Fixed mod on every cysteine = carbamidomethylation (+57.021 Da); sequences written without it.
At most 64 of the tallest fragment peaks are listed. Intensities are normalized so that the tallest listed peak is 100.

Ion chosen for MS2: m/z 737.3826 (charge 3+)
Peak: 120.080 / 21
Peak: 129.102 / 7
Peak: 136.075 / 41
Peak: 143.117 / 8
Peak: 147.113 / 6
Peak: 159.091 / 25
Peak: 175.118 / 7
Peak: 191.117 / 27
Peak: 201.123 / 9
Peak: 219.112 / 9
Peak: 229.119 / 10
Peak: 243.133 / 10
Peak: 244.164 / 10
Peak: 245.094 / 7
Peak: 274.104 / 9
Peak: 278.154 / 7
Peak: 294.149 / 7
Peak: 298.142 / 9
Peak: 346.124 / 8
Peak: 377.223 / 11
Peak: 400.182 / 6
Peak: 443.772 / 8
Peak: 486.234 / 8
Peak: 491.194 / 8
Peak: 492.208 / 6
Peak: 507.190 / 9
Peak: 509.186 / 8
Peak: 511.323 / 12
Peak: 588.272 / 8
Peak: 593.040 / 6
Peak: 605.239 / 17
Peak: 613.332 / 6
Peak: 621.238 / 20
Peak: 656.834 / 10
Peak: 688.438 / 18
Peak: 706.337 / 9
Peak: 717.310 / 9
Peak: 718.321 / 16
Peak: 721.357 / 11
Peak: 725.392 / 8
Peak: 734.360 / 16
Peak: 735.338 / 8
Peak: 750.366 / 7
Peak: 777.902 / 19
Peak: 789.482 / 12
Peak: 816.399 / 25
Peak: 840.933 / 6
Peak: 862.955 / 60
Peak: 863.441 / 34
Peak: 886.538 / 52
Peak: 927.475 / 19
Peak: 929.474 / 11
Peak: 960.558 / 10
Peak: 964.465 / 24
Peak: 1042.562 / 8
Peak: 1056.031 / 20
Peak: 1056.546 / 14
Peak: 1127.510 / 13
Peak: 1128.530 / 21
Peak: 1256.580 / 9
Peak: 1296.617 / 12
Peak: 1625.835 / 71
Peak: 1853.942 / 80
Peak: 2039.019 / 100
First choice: VAWEVALESESTPTSLVLTR, carrying a sodium ion in place of a proton (+21.982 Da) at an undetermined site, 0.90
Taxon: Staphylococcus aureus
Annotation:
* 143.117 = a(2)
* 159.091 = imm(W)
* 175.118 = y(1)
* 443.772 = y(8)^2
* 486.234 = b(4)
* 656.834 = y(12)^2
* 688.438 = y(6)
* 721.357 = y(13)^2
* 777.902 = y(14)^2
* 789.482 = y(7)
* 862.955 = y(16)^2
* 886.538 = y(8)
* 927.475 = y(17)^2
* 1056.031 = y(19)^2
* 1625.835 = y(15)
* 1853.942 = y(17)

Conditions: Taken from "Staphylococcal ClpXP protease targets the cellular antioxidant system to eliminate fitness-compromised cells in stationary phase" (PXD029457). Biological source: Staphylococcus aureus. For digestion, trypsin was used. Measured on Orbitrap Fusion Lumos.